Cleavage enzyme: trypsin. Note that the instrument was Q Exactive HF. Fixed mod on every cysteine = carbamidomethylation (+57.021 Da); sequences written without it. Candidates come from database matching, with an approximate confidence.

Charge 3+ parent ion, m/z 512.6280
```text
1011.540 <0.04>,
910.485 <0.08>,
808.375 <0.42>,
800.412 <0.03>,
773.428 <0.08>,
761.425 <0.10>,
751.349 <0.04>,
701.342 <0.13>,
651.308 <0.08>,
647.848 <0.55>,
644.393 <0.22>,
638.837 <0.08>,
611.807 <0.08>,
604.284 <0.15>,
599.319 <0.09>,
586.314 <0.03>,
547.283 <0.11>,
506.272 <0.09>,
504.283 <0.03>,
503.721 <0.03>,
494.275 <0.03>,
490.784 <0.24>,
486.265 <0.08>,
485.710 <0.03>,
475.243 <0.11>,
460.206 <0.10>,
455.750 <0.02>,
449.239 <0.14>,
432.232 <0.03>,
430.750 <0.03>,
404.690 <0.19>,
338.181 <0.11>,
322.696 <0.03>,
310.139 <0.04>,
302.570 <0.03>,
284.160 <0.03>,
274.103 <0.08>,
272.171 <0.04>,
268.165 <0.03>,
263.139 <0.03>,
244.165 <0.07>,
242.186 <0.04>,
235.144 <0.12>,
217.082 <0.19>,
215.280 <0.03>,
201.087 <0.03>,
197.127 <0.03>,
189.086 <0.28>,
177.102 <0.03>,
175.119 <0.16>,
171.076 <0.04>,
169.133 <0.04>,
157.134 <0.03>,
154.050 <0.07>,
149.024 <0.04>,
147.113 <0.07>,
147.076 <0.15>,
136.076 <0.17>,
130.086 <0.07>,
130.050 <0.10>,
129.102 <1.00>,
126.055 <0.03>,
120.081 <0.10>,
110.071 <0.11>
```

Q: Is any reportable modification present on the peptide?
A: No.

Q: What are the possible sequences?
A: IKPSVTHEPFKPR
Confidence: 0.99

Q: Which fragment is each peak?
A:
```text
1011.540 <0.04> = y_8,
910.485 <0.08> = y_7,
808.375 <0.42> = n/a,
800.412 <0.03> = n/a,
773.428 <0.08> = y_6,
761.425 <0.10> = n/a,
751.349 <0.04> = n/a,
701.342 <0.13> = n/a,
651.308 <0.08> = internal PSVTHE,
647.848 <0.55> = y_11^2,
644.393 <0.22> = y_5,
638.837 <0.08> = y_11-18^2,
611.807 <0.08> = n/a,
604.284 <0.15> = n/a,
599.319 <0.09> = y_10^2,
586.314 <0.03> = n/a,
547.283 <0.11> = y_9-17^2,
506.272 <0.09> = y_8^2,
504.283 <0.03> = n/a,
503.721 <0.03> = n/a,
494.275 <0.03> = n/a,
490.784 <0.24> = n/a,
486.265 <0.08> = b_9-18^2,
485.710 <0.03> = n/a,
475.243 <0.11> = n/a,
460.206 <0.10> = n/a,
455.750 <0.02> = y_7^2,
449.239 <0.14> = n/a,
432.232 <0.03> = y_11^3,
430.750 <0.03> = n/a,
404.690 <0.19> = n/a,
338.181 <0.11> = internal VTH,
322.696 <0.03> = y_5^2,
310.139 <0.04> = n/a,
302.570 <0.03> = n/a,
284.160 <0.03> = internal PSV,
274.103 <0.08> = n/a,
272.171 <0.04> = y_2,
268.165 <0.03> = n/a,
263.139 <0.03> = n/a,
244.165 <0.07> = n/a,
242.186 <0.04> = b_2,
235.144 <0.12> = n/a,
217.082 <0.19> = n/a,
215.280 <0.03> = n/a,
201.087 <0.03> = n/a,
197.127 <0.03> = n/a,
189.086 <0.28> = n/a,
177.102 <0.03> = n/a,
175.119 <0.16> = y_1,
171.076 <0.04> = n/a,
169.133 <0.04> = n/a,
157.134 <0.03> = n/a,
154.050 <0.07> = n/a,
149.024 <0.04> = n/a,
147.113 <0.07> = n/a,
147.076 <0.15> = n/a,
136.076 <0.17> = n/a,
130.086 <0.07> = n/a,
130.050 <0.10> = n/a,
129.102 <1.00> = n/a,
126.055 <0.03> = n/a,
120.081 <0.10> = immonium F,
110.071 <0.11> = immonium H
```